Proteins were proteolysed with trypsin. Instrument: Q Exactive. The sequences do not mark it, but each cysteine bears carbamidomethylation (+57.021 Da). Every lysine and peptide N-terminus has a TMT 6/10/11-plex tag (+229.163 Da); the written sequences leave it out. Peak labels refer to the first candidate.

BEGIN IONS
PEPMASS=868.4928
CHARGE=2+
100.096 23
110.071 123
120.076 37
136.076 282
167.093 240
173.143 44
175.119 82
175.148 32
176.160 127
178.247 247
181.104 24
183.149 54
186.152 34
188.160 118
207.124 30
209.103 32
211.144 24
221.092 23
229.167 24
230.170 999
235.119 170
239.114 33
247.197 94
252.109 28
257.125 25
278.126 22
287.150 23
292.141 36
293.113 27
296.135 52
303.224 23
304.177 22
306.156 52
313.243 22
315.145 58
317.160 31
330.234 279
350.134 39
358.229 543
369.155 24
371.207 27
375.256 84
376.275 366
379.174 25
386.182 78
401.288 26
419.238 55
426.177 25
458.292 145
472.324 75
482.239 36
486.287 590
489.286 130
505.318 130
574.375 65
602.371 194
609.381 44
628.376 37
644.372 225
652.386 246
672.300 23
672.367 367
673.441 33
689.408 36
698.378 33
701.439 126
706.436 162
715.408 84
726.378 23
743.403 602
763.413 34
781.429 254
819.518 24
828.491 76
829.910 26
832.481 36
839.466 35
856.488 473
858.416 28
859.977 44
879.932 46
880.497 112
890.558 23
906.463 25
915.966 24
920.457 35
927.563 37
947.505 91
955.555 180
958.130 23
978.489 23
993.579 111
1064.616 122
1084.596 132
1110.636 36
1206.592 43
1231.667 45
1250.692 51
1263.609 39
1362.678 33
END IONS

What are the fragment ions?
ion	m/z
y1 +K	376.275
y2 +E	505.318
y3 +F	652.386
y4 +E	781.429
y5 +V	880.497
y6 +L	993.579
y7 +A	1064.616
y8 +W	1250.692
b1 +Q	358.229
b2 +Q	486.287
b3 +W	672.367
b4 +A	743.403
b5 +L	856.488
b6 +V	955.555
b7 +E	1084.596
b8 +F	1231.667
y4-H2O	763.413
b4-NH3	726.378
b5-NH3	839.466
a1	330.234
a2	458.292
a3	644.372
a4	715.408
a5	828.491
a6	927.563
prec-NH3²⁺	859.977
int(QW-CO)	287.150
int(QW)	315.145
int(WAL)	371.207
int(QWA)	386.182
whole tag	230.170

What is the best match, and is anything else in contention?
QQWALVEFEK
Conf.: very strong

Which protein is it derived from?
Selenocysteine-specific elongation factor (EEFSEC, P57772), residues 409 to 418.